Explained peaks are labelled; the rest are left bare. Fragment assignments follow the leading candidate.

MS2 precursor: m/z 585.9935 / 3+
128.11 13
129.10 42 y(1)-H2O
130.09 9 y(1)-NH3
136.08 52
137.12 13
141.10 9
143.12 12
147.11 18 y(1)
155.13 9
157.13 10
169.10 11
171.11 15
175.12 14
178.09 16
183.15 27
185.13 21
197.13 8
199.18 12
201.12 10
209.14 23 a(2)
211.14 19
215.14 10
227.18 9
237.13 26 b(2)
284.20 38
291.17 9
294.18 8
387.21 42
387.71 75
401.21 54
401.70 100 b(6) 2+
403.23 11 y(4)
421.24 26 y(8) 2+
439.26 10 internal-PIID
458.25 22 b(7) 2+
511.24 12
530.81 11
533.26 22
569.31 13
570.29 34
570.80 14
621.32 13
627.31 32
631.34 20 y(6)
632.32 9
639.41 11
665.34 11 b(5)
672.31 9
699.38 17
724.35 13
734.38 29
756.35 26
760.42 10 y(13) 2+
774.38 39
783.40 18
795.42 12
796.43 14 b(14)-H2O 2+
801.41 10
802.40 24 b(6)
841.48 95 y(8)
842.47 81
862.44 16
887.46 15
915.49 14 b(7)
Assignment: HVLQ(+0.98)WHIPIIDAANK
Confidence: good
PTMs: deamidation on Q4 | Chemical formula: C82H126N22O21 | Theoretical neutral mass: 1754.9468 Da | Precursor error: +6.8 ppm | Explained intensity: 33% | Neutral mass: 1754.959 Da

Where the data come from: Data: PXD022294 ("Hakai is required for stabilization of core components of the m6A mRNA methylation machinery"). organism=Drosophila melanogaster. Recorded for this sample: strain: S2R+; material: cells; silac mix: Hakai knockdown (heavy) vs lacZ control knockdown (light), forward. The proteins underwent trypsin digestion. Acquisition details: instrument Q Exactive Plus, fragmentation HCD.